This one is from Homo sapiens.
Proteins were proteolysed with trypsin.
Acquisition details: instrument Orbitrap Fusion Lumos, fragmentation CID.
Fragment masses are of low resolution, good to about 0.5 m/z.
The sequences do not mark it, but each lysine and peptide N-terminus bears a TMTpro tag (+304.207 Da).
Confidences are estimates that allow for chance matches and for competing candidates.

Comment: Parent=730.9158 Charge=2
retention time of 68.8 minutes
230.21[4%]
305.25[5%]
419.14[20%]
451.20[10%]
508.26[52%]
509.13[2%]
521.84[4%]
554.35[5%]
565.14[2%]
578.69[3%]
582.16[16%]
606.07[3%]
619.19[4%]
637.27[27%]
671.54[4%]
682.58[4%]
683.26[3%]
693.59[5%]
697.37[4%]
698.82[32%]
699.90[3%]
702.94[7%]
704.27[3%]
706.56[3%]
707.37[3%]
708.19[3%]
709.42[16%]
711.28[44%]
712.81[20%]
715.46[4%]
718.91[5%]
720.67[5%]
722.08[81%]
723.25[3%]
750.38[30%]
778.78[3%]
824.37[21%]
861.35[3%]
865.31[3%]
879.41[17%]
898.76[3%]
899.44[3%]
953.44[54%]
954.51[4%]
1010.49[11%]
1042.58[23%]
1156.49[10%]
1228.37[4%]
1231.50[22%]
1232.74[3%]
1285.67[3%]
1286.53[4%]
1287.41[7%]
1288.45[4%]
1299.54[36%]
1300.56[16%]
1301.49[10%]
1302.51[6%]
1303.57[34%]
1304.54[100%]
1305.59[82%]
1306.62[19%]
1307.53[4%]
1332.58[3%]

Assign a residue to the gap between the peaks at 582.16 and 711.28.
gap=129.12; residue=glutamate (E); residue mass=129.04

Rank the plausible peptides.
- NYELEGK (prob. 99%)

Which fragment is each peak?
419.14 b1; 451.20 y1; 508.26 y2; 509.13 y2+i; 521.84 y6²⁺; 554.35 a2; 565.14 b2-NH3; 582.16 b2; 637.27 y3; 683.26 a3; 711.28 b3; 722.08 precursor-H2O²⁺; 750.38 y4; 824.37 b4; 861.35 y5-H2O; 879.41 y5; 953.44 b5; 954.51 b5+i; 1010.49 b6; 1042.58 y6

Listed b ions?
b1, b2, b3, b4, b5 and b6.

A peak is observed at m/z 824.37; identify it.
That peak, m/z 824.37, is b4: the first 4 residues (NYEL), charge 1+.

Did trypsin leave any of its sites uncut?
Zero missed sites.